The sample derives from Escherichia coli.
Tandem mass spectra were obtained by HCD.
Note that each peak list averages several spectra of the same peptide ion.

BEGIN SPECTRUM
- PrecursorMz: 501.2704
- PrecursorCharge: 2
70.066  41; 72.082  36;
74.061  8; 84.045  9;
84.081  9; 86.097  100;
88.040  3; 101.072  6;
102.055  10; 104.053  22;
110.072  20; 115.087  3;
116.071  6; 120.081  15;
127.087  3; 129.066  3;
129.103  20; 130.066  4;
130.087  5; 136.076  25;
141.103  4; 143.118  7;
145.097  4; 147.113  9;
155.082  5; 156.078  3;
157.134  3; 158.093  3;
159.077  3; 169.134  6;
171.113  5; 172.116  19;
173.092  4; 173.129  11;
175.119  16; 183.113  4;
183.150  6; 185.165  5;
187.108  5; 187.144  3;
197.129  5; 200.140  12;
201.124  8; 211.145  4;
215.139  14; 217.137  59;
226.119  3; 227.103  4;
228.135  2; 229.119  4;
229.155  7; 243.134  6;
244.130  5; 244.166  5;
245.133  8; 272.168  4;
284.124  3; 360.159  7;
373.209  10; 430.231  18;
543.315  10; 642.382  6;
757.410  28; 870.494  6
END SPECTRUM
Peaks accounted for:
immonium P 70.066
immonium V 72.082
immonium E-18 84.045
immonium K-17 84.081
immonium L/I 86.097
immonium D 88.040
immonium E 102.055
immonium M 104.053
GP-28 internal 127.087
y1-18 129.103
y1-17 130.087
LG-28 internal 143.118
y1 147.113
GP internal 155.082
LG internal 171.113
ID-28 internal 201.124
a2 217.137
PE internal 227.103
ID internal 229.119
b2 245.133
GPE internal 284.124
b3 360.159
y3 373.209
y4 430.231
y5 543.315
y6 642.382
y7 757.410
y8 870.494
Plausible peptides: {"MIDVLGPEK": "99%"}
Elemental formula: C44H76N10O14S
Monoisotopic mass: 1000.5263 Da
Bond coverage: 7 of 8
Order taken from the database: P7-E8